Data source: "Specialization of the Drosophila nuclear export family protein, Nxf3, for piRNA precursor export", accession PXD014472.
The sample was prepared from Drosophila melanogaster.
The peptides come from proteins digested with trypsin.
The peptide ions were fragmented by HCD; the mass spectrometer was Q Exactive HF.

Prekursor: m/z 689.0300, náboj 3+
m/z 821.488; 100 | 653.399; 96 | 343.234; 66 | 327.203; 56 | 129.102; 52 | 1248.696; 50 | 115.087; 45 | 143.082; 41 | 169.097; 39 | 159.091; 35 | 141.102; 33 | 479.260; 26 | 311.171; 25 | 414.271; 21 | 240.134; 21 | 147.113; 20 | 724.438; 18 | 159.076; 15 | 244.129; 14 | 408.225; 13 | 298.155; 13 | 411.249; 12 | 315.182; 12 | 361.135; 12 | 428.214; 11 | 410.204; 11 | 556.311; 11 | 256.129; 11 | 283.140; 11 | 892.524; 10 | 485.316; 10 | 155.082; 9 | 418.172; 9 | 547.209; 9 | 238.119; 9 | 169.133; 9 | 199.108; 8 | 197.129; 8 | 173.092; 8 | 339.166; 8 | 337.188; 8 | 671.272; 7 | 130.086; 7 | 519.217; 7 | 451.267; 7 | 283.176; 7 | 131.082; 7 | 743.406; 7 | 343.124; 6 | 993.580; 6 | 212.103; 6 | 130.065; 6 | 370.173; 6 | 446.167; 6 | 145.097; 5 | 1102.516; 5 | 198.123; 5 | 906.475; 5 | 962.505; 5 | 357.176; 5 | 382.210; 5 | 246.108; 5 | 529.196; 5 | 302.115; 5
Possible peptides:
#1 AATGSDWKPGTTAPAPAAAPVK: 99%
Modifications: none
Chemical formula: C92H145N25O29
Monoisotopic mass: 2064.0640 Da
Precursor mass error: +2.0 ppm
Intensity explained: 86%
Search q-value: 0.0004
Neutral mass: 2064.068 Da
Order not fixed by the main ion series: G4-K8, P9-T11, P16-A18, P20-V21
Marked peaks: 147.113 y1; 343.234 y3; 414.271 y4; 653.399 y7; 327.203 y7 2+; 724.438 y8; 821.488 y9; 411.249 y9 2+; 892.524 y10; 993.580 y11; 1248.696 y14; 143.082 b2; 244.129 b3; 129.102 y1-H2O; 130.086 y1-NH3; 283.140 b4-H2O; 370.173 b5-H2O; 115.087 a2; 131.082 TG-CO internal; 141.102 AP-CO internal; 145.097 AT-CO internal; 155.082 PG internal; 159.076 TG internal; 169.097 AP internal; 169.133 PV-CO internal; 173.092 AT internal; 197.129 PV internal; 238.119 PGT-H2O internal; 240.134 APA internal; 246.108 TGS internal; 256.129 PGT internal; 283.176 KPG internal; 302.115 DW internal; 311.171 APAA internal; 315.182 WK internal; 337.188 APAP internal; 357.176 PGTT internal; 361.135 TGSD internal; 408.225 PAPAA internal; 428.214 PGTTA internal; 446.167 GSDW internal; 479.260 PAPAAA internal; 159.091 imm(W)